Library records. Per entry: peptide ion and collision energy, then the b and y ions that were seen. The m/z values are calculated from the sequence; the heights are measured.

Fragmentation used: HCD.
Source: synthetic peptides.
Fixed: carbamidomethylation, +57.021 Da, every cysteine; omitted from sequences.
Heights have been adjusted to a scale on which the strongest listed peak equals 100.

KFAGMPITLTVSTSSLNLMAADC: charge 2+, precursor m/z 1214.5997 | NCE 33
{"mz": 179.048, "i": 73} y1
{"mz": 276.171, "i": 7} b2
{"mz": 294.075, "i": 100} y2
{"mz": 347.208, "i": 8} b3
{"mz": 365.113, "i": 35} y3
{"mz": 404.229, "i": 7} b4
{"mz": 436.150, "i": 38} y4
{"mz": 535.270, "i": 87} b5
{"mz": 567.190, "i": 35} y5
{"mz": 580.331, "i": 6} b11++
{"mz": 623.847, "i": 6} b12++
{"mz": 632.323, "i": 5} b6
{"mz": 680.274, "i": 13} y6
{"mz": 745.407, "i": 42} b7
{"mz": 761.403, "i": 5} b15++
{"mz": 794.317, "i": 6} y7
{"mz": 817.945, "i": 3} b16++
{"mz": 846.454, "i": 22} b8
{"mz": 874.966, "i": 13} b17++
{"mz": 931.508, "i": 83} b18++
{"mz": 959.538, "i": 51} b9
{"mz": 1060.586, "i": 23} b10
{"mz": 1159.654, "i": 37} b11
{"mz": 1246.686, "i": 11} b12
{"mz": 1347.734, "i": 6} b13

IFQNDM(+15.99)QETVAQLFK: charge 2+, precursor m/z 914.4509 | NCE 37
{"mz": 147.113, "i": 54} y1
{"mz": 261.160, "i": 35} b2
{"mz": 294.181, "i": 100} y2
{"mz": 389.218, "i": 20} b3
{"mz": 407.265, "i": 57} y3
{"mz": 535.324, "i": 41} y4
{"mz": 606.361, "i": 94} y5
{"mz": 618.288, "i": 5} b5
{"mz": 705.429, "i": 31} y6
{"mz": 765.324, "i": 6} b6
{"mz": 806.477, "i": 46} y7
{"mz": 935.520, "i": 30} y8
{"mz": 1063.578, "i": 17} y9
{"mz": 1123.472, "i": 3} b9
{"mz": 1210.614, "i": 5} y10
{"mz": 1325.641, "i": 4} y11
{"mz": 1439.683, "i": 5} y12

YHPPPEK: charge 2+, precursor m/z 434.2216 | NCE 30
{"mz": 147.113, "i": 8} y1
{"mz": 301.130, "i": 90} b2
{"mz": 373.208, "i": 6} y3
{"mz": 470.261, "i": 25} y4
{"mz": 567.314, "i": 100} y5

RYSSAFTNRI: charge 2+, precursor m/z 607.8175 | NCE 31
{"mz": 132.102, "i": 10} y1
{"mz": 288.203, "i": 5} y2
{"mz": 320.172, "i": 9} b2
{"mz": 407.198, "i": 12} b7++
{"mz": 407.204, "i": 12} b3
{"mz": 494.236, "i": 12} b4
{"mz": 529.767, "i": 10} y9++
{"mz": 542.270, "i": 100} b9++
{"mz": 565.273, "i": 42} b5
{"mz": 650.362, "i": 11} y5
{"mz": 712.341, "i": 69} b6
{"mz": 721.399, "i": 9} y6
{"mz": 808.431, "i": 17} y7
{"mz": 813.389, "i": 38} b7
{"mz": 895.463, "i": 49} y8
{"mz": 927.432, "i": 40} b8
{"mz": 1058.526, "i": 61} y9